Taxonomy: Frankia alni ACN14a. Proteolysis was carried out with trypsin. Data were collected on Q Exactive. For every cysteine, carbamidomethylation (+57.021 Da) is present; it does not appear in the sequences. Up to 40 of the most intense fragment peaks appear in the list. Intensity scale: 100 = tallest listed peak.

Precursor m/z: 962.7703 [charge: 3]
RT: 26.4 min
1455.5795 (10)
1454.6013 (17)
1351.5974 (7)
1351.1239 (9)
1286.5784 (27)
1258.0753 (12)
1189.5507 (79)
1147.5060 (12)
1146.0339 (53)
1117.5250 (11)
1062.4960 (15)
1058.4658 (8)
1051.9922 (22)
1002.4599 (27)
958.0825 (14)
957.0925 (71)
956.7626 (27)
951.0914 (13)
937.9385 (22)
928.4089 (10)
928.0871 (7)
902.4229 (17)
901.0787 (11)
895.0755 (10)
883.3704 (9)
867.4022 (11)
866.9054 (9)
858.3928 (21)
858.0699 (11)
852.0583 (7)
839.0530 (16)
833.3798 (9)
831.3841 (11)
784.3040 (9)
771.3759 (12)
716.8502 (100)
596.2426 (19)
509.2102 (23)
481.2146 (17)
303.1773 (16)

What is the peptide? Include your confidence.
- NAEGHSGMVEAAAGGDVRDQYPGGQEQR, 99%

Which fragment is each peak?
[(303.1773, "y2"), (481.2146, "a5"), (509.2102, "b5"), (596.2426, "b6"), (716.8502, "y12(2+)"), (771.3759, "y7"), (784.3040, "b8"), (831.3841, "y15(2+)"), (858.3928, "y16-NH3(2+)"), (866.9054, "y16(2+)"), (867.4022, "y16(2+) iso1"), (883.3704, "b9"), (901.0787, "y26(3+)"), (902.4229, "y17(2+)"), (937.9385, "y18(2+)"), (956.7626, "p-H2O(3+)"), (957.0925, "p-NH3(3+)"), (1002.4599, "y19(2+)"), (1051.9922, "y20(2+)"), (1058.4658, "b21(2+)"), (1062.4960, "y9"), (1117.5250, "y21(2+)"), (1146.0339, "y22(2+)"), (1189.5507, "y23(2+)"), (1258.0753, "y24(2+)"), (1286.5784, "y25(2+)"), (1454.6013, "b16")]